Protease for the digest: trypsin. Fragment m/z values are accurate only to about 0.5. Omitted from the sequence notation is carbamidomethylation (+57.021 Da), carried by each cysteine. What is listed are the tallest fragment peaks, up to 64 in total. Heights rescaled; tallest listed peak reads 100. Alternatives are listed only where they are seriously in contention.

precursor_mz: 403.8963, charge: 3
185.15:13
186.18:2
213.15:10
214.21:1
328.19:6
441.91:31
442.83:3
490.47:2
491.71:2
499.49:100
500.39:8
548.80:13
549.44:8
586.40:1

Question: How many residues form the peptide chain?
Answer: Peptide length = 11 residues.

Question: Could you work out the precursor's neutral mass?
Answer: The value is 1208.667 Da, the product of (m/z − 1.00728) and 3.

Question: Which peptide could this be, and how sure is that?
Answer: LVDPAKVDQPK
Probability correct: 99%

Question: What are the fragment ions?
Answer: 586.40 is y5 | 441.91 is y8++ | 499.49 is y9++ | 548.80 is y10++ | 213.15 is b2 | 328.19 is b3 | 185.15 is a2

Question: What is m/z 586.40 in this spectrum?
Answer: The annotation at m/z 586.40 is y5, which stands for the last 5 residues (VDQPK), charge 1+.